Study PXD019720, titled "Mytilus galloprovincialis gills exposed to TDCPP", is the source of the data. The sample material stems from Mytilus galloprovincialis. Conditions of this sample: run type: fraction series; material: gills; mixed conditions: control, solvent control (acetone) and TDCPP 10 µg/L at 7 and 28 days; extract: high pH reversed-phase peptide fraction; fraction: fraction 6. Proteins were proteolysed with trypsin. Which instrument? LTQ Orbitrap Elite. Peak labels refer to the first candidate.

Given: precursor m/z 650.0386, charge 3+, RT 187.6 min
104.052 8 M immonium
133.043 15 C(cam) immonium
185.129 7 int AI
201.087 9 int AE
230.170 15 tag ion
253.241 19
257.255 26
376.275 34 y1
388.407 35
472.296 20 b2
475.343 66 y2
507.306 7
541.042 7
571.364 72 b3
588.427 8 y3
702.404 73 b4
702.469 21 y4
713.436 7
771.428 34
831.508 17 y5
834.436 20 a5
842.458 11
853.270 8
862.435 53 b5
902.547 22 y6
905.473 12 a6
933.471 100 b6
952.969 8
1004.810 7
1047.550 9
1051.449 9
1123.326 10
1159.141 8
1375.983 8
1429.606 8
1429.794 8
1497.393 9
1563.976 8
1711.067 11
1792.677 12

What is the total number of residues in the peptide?
Number of residues: 13.

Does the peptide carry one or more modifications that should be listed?
Yes, the peptide is modified: a TMT 6/10/11-plex tag on the N-terminus, carbamidomethylation on C5 and a TMT 6/10/11-plex tag on K13.

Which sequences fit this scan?
[TMT6plex]-ELVMC[Carbamidomethyl]AIAENIVK[TMT6plex]
Probability: 99%
Other contenders: nothing close

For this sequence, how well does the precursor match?
Calculation gives m/z 650.0386, hence an error of 0.0 ppm.

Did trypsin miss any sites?
Zero missed sites.

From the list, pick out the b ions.
b2, b3, b4, b5 and b6.